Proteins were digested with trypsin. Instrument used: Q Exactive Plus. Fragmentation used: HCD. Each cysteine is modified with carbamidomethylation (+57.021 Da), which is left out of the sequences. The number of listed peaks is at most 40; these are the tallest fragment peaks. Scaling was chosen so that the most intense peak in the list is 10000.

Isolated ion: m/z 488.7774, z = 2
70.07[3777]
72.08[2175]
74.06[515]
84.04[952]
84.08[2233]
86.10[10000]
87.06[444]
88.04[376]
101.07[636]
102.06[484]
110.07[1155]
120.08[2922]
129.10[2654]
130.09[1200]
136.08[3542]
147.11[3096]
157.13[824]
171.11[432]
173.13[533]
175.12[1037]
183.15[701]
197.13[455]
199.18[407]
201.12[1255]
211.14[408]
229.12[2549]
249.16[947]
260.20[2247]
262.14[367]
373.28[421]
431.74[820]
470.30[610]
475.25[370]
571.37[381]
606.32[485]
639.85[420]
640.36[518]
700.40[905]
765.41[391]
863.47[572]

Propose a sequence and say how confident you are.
{"LGSLTATWK": "fairly confident, 85%"}

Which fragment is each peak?
74.06 is imm(T), 84.08 is imm(K-NH3), 86.10 is imm(L/I), 129.10 is y1-H2O+, 130.09 is y1-NH3+, 147.11 is y1+, 171.11 is b2+, 606.32 is y5+, 863.47 is y8+

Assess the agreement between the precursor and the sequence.
Using the theoretical m/z of 488.7767, one obtains an error of +1.3 ppm.